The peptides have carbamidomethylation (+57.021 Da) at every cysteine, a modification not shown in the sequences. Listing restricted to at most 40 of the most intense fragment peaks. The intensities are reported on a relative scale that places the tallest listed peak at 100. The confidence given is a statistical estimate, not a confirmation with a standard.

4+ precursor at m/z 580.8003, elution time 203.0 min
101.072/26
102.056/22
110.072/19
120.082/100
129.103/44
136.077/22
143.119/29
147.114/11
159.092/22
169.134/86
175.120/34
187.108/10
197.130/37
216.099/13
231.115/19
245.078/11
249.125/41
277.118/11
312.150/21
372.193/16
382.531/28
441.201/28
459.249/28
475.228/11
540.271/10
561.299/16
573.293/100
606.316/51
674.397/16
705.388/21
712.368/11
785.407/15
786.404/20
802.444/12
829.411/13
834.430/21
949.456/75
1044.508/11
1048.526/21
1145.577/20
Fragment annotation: {"y1": 175.12, "y3": 459.25, "y4": 606.32, "y5": 705.39, "y6": 834.43, "y7": 949.46, "y7(2+)": 475.23, "y8": 1048.53, "y9": 1145.58, "y9(2+)": 573.29, "y9(3+)": 382.53, "b2": 277.12, "b3-H2O": 372.19, "b7-H2O": 829.41, "b9-H2O": 1044.51, "a1": 102.06, "a2": 249.13, "int PV-CO": 169.13, "int PV": 197.13, "int SQ": 216.10, "int DE": 245.08, "int PVDE": 441.20, "int PVDEV": 540.27, "Imm-Q": 101.07, "Imm-H": 110.07, "Imm-F": 120.08}
Sequences that fit: {"EFLAKEESQIPVDEVFFHR": "very strong"}
Formula: C107H158N26O32; Calculated mass: 2319.1535 Da; Precursor mass error: +8.0 ppm; Share of listed intensity explained: 76%; Bonds covered: 9 of 18; From protein: CCAAT/enhancer-binding protein zeta (CEBPZ, Q03701); Protein positions: 798-816; Organism: Homo sapiens; Residues the ladder does not order: E1-F2, L3-I10, F17-H18

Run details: The sample was taken from Homo sapiens. Experimental condition: material: cell line; strain: TYKNU. Proteins were cut into peptides with trypsin. Peptide fragmentation: HCD.